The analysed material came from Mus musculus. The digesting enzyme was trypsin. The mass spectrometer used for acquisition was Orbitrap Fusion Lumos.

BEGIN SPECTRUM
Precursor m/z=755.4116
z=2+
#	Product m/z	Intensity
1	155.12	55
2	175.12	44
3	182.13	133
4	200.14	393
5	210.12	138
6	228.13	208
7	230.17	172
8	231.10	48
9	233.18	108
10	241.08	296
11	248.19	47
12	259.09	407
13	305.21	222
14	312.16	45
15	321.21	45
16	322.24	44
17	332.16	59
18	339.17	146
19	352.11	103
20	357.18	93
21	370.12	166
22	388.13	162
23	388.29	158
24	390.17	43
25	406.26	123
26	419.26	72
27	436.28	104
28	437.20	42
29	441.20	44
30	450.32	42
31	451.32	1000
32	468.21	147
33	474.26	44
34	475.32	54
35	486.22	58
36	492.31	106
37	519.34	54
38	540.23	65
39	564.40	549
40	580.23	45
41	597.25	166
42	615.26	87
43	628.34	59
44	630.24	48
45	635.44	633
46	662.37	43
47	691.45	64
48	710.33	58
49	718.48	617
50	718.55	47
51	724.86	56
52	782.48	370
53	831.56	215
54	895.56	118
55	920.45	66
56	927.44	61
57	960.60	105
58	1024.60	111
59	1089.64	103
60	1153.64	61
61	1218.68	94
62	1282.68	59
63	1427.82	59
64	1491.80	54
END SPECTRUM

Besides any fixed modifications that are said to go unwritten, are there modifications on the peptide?
Yes, this peptide carries oxidation on M7 and a TMTpro tag on K10.

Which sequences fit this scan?
* QVEEEIM[+15.9949]ALK[+304.2071] (prob. 99%)

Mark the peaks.
a2 (200.14), b2-H2O (210.12), b2 (228.13), int(EE-CO) (231.10), int(EE-H2O) (241.08), int(EE) (259.09), tag ion (305.21), int(IM[+15.9949]A) (332.16), b3-H2O (339.17), b3 (357.18), int(EEE-H2O) (370.12), int(EEE) (388.13), int(EIM[+15.9949]) (390.17), y1 (451.32), b4-H2O (468.21), b4 (486.22), y2 (564.40), b5-H2O (597.25), b5 (615.26), y3 (635.44), b6-H2O (710.33), y4-CH4SO (718.48), y4 (782.48), y5-CH4SO (831.56), y5 (895.56), y6-CH4SO (960.60), y6 (1024.60), y7-CH4SO (1089.64), y7 (1153.64), y8-CH4SO (1218.68), y8 (1282.68)

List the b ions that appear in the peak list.
b2, b3, b4 and b5.

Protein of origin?
Plectin (Plec, Q9QXS1), residues 2067 to 2076.